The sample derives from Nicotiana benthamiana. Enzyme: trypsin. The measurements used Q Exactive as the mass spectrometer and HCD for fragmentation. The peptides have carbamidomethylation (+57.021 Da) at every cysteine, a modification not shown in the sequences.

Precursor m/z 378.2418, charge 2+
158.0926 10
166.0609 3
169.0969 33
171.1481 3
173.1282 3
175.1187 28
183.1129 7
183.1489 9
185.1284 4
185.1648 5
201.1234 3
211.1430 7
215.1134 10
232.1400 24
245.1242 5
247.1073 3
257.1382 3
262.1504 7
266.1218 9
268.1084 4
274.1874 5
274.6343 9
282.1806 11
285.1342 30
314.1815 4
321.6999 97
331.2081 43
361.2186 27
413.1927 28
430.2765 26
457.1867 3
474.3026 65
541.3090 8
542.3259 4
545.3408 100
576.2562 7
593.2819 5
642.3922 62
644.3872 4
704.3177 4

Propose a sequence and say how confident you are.
IPAIVSR
Probability correct: 99%

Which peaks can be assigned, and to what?
y1-NH3 = 158.0926 | internal PA = 169.0969 | y1 = 175.1187 | a2 = 183.1489 | internal AI = 185.1284 | b2 = 211.1430 | y2-NH3 = 245.1242 | y2 = 262.1504 | b3 = 282.1806 | y6^2+ = 321.6999 | y3 = 361.2186 | y4 = 474.3026 | y5 = 545.3408 | y6 = 642.3922
Looks chimeric with: FHQYQVVGR/3 at m/z 378.53, with y2 = 232.1400 | b2 = 285.1342 | y3 = 331.2081 | b3 = 413.1927 | y4 = 430.2765 | b4 = 576.2562 | b5 = 704.3177